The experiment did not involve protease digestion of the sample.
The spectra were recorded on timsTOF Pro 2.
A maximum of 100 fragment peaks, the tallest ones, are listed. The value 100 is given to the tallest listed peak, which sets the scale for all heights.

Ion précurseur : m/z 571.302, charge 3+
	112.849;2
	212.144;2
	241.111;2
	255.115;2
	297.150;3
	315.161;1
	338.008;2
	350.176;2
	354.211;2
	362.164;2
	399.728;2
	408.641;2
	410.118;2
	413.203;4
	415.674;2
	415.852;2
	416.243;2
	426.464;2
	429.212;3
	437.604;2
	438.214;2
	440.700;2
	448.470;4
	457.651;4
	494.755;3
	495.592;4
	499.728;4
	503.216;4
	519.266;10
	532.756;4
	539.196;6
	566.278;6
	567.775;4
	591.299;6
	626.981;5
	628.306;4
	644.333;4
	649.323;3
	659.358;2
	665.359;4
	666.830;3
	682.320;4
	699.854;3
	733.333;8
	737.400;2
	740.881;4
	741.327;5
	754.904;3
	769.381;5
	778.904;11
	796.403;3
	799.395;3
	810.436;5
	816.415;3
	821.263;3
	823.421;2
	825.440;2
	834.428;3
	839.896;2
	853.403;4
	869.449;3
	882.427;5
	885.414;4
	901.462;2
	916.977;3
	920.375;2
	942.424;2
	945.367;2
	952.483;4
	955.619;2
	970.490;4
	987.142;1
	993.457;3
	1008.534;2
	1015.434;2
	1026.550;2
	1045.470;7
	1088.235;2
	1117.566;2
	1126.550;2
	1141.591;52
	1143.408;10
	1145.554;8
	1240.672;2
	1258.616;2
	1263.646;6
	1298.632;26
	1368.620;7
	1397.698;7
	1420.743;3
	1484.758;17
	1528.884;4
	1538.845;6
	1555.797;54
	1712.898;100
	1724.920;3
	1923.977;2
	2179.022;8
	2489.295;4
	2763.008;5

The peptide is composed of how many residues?
Residue count: 17.

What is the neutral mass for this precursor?
1710.884 Da; that is (m/z − 1.00728) times 3.

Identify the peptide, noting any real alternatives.
GVASVAEKTKEQASHLG - firm, 99%

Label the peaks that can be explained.
ion	m/z
b4-H2O	297.150
b4	315.161
y7-H2O 2+	362.164
y4	413.203
y14 3+	495.592
y15 3+	519.266
y7	741.327
y15-H2O 2+	769.381
b16-NH3 2+	810.436
b9-H2O	825.440
y8	869.449
y9-H2O	952.483
y9	970.490
y12	1298.632
y13	1397.698
y14	1484.758
y15	1555.797